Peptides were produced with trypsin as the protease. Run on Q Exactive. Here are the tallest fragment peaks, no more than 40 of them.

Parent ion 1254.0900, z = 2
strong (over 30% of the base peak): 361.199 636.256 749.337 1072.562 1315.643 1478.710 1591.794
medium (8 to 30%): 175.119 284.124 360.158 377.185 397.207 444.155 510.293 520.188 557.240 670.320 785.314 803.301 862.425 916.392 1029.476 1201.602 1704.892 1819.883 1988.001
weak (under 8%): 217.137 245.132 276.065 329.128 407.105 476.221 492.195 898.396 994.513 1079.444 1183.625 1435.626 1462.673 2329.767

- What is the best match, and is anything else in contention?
  IMDC(cam)PADLIYNEPLLIC(cam)DWR
Chance of being right: 0.99
Other possibilities: none

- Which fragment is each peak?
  {"y1+": 175.119, "a2+": 217.137, "b2+": 245.132, "internal DC(cam)": 276.065, "internal PAD": 284.124, "internal C(cam)PA": 329.128, "b3+": 360.158, "y2+": 361.199, "internal PADL": 397.207, "internal MDC(cam)": 407.105, "internal DC(cam)PA": 444.155, "y3+": 476.221, "a4+": 492.195, "internal PADLI": 510.293, "b4+": 520.188, "y4+": 636.256, "y5+": 749.337, "b7+": 803.301, "y6+": 862.425, "b8+": 916.392, "b9+": 1029.476, "y8+": 1072.562, "y9+": 1201.602, "y10+": 1315.643, "b12+": 1435.626, "y11+": 1478.710, "y12+": 1591.794, "y13+": 1704.892, "y16+": 1988.001}

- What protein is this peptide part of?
  Chondroitin proteoglycan-2 (cpg-2, P41996), residues 51 to 70.

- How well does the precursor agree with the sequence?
  The calculated m/z comes out at 1254.0920, for an error of -1.6 ppm.

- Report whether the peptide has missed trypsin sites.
  It has none.